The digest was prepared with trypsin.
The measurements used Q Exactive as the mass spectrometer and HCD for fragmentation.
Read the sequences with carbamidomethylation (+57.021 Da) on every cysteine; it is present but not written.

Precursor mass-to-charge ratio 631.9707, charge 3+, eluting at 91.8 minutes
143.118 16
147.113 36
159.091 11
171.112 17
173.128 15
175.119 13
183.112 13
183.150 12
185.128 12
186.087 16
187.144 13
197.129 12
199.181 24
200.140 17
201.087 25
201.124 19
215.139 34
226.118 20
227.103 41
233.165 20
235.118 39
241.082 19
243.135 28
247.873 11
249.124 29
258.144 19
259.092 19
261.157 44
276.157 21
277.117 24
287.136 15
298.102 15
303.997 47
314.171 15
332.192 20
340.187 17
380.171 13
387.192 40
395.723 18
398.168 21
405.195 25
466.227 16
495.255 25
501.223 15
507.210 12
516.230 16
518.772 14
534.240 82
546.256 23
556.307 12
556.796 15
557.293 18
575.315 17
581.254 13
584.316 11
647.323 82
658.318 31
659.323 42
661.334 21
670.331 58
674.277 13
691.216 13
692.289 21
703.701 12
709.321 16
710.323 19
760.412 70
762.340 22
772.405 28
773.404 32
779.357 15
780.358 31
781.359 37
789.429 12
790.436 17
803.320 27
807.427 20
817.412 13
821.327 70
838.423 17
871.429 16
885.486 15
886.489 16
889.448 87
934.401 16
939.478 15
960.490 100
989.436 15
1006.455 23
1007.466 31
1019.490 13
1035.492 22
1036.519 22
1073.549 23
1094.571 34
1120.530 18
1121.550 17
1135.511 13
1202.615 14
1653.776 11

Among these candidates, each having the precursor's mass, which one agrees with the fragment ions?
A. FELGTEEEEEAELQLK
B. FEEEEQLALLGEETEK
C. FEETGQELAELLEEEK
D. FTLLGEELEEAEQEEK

C
Count of matched b and y ions: 2 for A, 5 for B, 14 for C and 5 for D.

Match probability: 99%
Peaks accounted for: {"147.113": "y1", "249.124": "a2", "258.144": "y2-H2O", "276.157": "y2", "277.117": "b2", "287.136": "TGQ internal", "314.171": "ELA internal", "387.192": "y3-H2O", "405.195": "y3", "501.223": "LEEE internal", "507.210": "b4", "516.230": "y4-H2O", "534.240": "y4", "647.323": "y5", "674.277": "b6-H2O", "692.289": "b6", "760.412": "y6", "803.320": "b7-H2O", "821.327": "b7", "871.429": "y7-H2O", "889.448": "y7", "934.401": "b8", "960.490": "y8", "1202.615": "y10"}